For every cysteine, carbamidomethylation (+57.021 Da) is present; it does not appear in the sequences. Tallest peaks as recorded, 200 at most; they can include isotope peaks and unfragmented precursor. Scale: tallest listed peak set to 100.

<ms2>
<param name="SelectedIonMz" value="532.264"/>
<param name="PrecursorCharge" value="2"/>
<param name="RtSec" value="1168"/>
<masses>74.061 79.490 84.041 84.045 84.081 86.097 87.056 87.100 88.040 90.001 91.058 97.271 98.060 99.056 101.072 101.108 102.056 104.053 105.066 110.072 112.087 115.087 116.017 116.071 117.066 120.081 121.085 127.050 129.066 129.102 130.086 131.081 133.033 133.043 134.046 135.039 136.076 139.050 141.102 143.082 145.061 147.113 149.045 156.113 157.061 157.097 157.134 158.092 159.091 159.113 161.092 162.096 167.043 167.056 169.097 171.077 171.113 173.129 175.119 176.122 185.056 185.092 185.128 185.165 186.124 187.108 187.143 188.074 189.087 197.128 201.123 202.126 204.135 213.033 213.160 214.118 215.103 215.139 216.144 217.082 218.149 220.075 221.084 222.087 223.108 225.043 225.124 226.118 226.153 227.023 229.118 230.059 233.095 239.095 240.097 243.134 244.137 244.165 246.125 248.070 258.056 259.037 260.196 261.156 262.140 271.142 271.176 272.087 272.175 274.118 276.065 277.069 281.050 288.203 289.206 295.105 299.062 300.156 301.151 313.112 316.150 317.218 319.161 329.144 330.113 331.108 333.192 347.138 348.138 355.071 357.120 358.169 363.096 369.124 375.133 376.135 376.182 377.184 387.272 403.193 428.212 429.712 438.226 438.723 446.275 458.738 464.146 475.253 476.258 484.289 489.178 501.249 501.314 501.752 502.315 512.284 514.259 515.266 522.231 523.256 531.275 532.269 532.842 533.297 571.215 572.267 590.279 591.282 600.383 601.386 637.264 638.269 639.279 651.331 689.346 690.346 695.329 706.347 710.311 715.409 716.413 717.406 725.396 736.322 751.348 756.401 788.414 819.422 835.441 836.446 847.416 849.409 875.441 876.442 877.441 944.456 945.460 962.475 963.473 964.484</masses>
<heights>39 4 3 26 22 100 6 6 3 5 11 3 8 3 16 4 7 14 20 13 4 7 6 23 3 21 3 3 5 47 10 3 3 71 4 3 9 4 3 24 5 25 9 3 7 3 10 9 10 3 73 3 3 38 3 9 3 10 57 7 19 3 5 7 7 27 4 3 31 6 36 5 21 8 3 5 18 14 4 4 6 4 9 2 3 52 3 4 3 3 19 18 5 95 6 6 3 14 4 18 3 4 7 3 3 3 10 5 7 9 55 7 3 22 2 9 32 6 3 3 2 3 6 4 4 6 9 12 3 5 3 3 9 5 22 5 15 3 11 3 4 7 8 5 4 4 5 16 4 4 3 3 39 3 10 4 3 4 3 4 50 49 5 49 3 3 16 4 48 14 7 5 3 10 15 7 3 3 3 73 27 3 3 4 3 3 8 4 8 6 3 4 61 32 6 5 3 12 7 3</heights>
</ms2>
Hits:
- TSCDVNVIR, 0.99
Chemical formula: C42H74N14O16S
Share of listed intensity explained: 37%
Bonds covered: 8 of 8
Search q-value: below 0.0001
Order taken from the database: none
Interpreted peaks: 175.119 y1 | 288.203 y2 | 387.272 y3 | 501.314 y4 | 600.383 y5 | 715.409 y6 | 875.441 y7 | 438.226 y7^2+ | 962.475 y8 | 189.087 b2 | 464.146 b4 | 158.092 y1-NH3 | 271.176 y2-NH3 | 484.289 y4-NH3 | 429.712 y7-NH3^2+ | 944.456 y8-H2O | 171.077 b2-H2O | 331.108 b3-H2O | 74.061 a1 | 161.092 a2 | 523.256 precursor-H2O^2+ | 329.144 internal DVN | 363.096 internal SCD | 375.133 internal CDV | 428.212 internal DVNV | 489.178 internal CDVN | 86.097 imm(L/I) | 87.056 imm(N) | 88.040 imm(D) | 112.087 imm(R-NH3) | 133.043 imm(C(cam)) | 87.100 imm(L/I) isotope | 134.046 imm(C(cam)) isotope | 162.096 a2 isotope | 176.122 y1 isotope | 289.206 y2 isotope | 376.135 internal CDV isotope | 502.315 y4 isotope | 601.386 y5 isotope | 716.413 y6 isotope | 876.442 y7 isotope | 877.441 y7 2nd isotope | 945.460 y8-H2O isotope | 963.473 y8 isotope | 964.484 y8 2nd isotope

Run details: The digestion used trypsin. Fragmentation technique: HCD.